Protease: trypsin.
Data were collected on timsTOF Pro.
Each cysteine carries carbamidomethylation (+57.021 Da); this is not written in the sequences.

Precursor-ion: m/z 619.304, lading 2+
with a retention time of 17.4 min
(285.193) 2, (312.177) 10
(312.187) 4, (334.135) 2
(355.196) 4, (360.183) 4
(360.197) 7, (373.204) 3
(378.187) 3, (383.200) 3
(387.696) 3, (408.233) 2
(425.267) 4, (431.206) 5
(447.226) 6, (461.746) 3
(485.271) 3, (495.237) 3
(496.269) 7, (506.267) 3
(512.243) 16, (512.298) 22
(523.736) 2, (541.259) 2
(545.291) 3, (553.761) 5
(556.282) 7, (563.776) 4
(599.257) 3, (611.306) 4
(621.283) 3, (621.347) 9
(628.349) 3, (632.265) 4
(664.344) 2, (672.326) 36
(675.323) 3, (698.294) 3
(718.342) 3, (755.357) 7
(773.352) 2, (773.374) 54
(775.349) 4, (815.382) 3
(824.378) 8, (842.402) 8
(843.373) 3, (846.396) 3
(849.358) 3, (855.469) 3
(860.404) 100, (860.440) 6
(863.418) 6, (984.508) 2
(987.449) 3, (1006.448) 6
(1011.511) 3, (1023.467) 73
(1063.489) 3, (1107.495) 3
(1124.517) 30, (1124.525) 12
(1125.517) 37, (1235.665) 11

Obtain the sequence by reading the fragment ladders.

Precursor at m/z 619.304 and 2+, hence neutral mass 1236.593 Da.

y ladder from the C-terminus, baseline water + proton = 19.018:
y2 312.177: +293.159 = maybe H + R; order not shown
y3 425.267: +113.090 = L/I
y4 512.298: +87.031 = S
y5 672.326: +160.028 = C(+57.02)
y6 773.374: +101.048 = T
y7 860.404: +87.030 = S
y8 1023.467: +163.063 = Y
y9 1124.517: +101.050 = T
Taking the last y ion from MH+ leaves 113.08 = L/I

Result: LTYSTCSL[293.159], incomplete where a mass is shown. L is written for L/I.

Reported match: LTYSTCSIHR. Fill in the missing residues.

293.159: HR, 293.160 by calculation
The whole peptide comes to 1236.592 Da, against 1236.593 measured.

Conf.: almost certain
Ion assignments:
312.18 y2
360.20 b3-H2O
378.19 y6-H2O++
408.23 y3-NH3
425.27 y3
447.23 b4-H2O
512.24 y8++
512.30 y4
553.76 y9-H2O++
672.33 y5
755.36 y6-H2O
773.37 y6
842.40 y7-H2O
843.37 y7-NH3
860.40 y7
1006.45 y8-NH3
1023.47 y8
1063.49 b9
1107.50 y9-NH3
1124.52 y9
1125.52 y9 13C